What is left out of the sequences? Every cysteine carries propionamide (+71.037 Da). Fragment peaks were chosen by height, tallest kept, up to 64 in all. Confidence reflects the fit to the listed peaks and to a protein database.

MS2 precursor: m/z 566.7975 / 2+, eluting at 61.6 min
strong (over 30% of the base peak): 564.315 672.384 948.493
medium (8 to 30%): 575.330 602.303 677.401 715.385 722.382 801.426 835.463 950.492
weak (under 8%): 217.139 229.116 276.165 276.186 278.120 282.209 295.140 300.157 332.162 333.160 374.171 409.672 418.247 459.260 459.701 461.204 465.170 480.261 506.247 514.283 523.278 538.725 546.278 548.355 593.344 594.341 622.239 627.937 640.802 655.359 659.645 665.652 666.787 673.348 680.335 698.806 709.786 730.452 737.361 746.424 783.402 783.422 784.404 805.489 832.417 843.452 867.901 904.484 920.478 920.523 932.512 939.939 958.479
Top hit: SPFEPWITR [0.99]
Mass error: +8.1 ppm
Intensity explained: 43%
Bonds covered: 6 of 8
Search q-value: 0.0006
Protein match: NADH dehydrogenase [ubiquinone] 1 alpha subcomplex subunit 9, mitochondrial (NDUFA9, Q16795)
Species: Homo sapiens
Measured neutral mass: 1131.580 Da
Residues whose order the peaks leave open: W6-I7, T8-R9
Peak identities: 276.165 is y2, 575.330 is y4, 672.384 is y5, 801.426 is y6, 948.493 is y7, 523.278 is y8++, 332.162 is b3, 461.204 is b4, 655.359 is y5-NH3, 783.422 is y6-H2O, 784.404 is y6-NH3, 374.171 is int. PFE

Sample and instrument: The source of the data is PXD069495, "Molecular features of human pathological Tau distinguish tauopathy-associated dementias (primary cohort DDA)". Species of origin: Homo sapiens. Proteins were cut into peptides with trypsin. Data were collected on timsTOF Pro.